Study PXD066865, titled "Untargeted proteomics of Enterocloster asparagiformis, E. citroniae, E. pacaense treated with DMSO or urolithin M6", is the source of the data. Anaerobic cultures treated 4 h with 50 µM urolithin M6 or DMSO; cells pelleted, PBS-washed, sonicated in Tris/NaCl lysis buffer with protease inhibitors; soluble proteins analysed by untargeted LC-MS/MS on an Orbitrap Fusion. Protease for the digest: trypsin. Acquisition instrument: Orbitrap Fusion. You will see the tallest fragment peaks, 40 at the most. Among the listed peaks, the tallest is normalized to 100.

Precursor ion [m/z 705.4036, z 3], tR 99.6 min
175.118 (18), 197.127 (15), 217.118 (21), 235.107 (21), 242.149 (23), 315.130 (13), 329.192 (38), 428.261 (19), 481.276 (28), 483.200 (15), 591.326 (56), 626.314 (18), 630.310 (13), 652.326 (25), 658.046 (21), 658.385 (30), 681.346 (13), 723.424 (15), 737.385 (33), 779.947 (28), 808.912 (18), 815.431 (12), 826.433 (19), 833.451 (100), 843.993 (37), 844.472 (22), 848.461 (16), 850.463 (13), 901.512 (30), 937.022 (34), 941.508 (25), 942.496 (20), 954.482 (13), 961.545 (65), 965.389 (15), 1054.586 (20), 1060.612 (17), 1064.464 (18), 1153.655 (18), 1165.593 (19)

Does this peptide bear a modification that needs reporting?
No, none.

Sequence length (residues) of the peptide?
It has 20 residues.

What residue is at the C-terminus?
Arginine [R].

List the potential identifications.
AAVADKLTGNIVKEIYVPGR 99%

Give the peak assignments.
y1	175.12
internal-VP	197.13
b3	242.15
y3	329.19
y4	428.26
y8++	481.28
y5	591.33
y18+++	658.05
y18+++ isotope	658.39
y14++	779.95
y7-H2O	815.43
y7	833.45
y15++	843.99
y16++	901.51
y17++	937.02
b10	941.51
y8	961.55
b11	1054.59
y9	1060.61
b12	1153.66